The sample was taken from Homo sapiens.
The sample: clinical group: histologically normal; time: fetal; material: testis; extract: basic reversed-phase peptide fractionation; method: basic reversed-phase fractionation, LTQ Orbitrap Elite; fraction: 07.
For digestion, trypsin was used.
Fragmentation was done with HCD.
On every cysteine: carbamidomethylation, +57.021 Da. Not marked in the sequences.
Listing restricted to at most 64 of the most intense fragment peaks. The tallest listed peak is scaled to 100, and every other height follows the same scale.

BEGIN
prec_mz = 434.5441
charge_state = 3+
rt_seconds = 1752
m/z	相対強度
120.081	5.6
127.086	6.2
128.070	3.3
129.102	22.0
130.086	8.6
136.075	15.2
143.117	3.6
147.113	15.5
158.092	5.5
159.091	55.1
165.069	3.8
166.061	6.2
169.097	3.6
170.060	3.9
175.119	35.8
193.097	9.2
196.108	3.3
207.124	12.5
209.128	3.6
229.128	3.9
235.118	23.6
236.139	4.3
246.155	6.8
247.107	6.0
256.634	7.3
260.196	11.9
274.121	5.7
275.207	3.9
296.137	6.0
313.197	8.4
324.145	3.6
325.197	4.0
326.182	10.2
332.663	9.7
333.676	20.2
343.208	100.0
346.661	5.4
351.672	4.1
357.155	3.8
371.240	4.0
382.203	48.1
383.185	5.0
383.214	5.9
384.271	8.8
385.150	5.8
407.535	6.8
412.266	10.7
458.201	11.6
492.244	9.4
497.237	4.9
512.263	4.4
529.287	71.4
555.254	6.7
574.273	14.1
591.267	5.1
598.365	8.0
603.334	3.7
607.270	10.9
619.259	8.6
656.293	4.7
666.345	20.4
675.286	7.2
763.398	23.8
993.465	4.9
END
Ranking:
#1 [Carbamyl]-M[Oxidation]KGYPHWPAR	99%
Modifications: carbamylation on the N-terminus and oxidation on M1
Elemental formula: C59H84N18O14S
Explained intensity: 64%
Bond coverage: 7 of 9
Measured neutral mass: 1300.610 Da
Order not fixed by the main ion series: M1-K2, G3-Y4
Ions assigned:
y1	175.119
y2	246.155
y3	343.208
y4	529.287
y5	666.345
y5^2	333.676
y6	763.398
y6^2	382.203
y8^2	492.244
y1-NH3	158.092
y2-NH3	229.128
y3-H2O	325.197
y3-NH3	326.182
y4-NH3	512.263
y4-NH3^2	256.634
b5-NH3	619.259
b9-H2O^2	555.254
internal PA	169.097
internal PH-CO	207.124
internal PH	235.118
internal HW	324.145
imm. Y	136.075
imm. W	159.091